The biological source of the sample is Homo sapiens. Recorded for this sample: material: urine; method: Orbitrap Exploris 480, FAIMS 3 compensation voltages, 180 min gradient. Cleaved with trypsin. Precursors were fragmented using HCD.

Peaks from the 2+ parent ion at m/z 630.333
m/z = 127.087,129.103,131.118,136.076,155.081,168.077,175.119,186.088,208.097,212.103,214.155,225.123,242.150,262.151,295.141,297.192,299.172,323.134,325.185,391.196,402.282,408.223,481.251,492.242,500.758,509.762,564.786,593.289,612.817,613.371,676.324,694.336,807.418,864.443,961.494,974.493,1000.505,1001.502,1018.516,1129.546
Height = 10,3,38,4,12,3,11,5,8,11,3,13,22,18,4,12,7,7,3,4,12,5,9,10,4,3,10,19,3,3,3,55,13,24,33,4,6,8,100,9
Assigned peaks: y1 = 175.119, y2 = 262.151, y3 = 391.196, y4 = 492.242, y5 = 593.289, y6 = 694.336, y7 = 807.418, y8 = 864.443, y9 = 961.494, y9^2+ = 481.251, y10 = 1018.516, y10^2+ = 509.762, b2 = 242.150, b3 = 299.172, y6-H2O = 676.324, y10-H2O = 1000.505, y10-H2O^2+ = 500.758, y11-NH3 = 1129.546, y11-H2O^2+ = 564.786, b2-NH3 = 225.123, a2 = 214.155, int(GP-CO) = 127.087, int(GP) = 155.081, int(QG) = 186.088, int(GPG) = 212.103, int(GPGL) = 325.185
Candidate: LQGPGLTTTESR, near certain, 99%
Mods: none; Elemental formula: C52H90N16O20; Share of listed intensity explained: 79%; Source protein: Lysosomal alpha-glucosidase (GAA, P10253); Organism: Homo sapiens; Observed mass: 1258.651 Da; Termini: one end was not made by the enzyme; Order not fixed by the main ion series: L1-Q2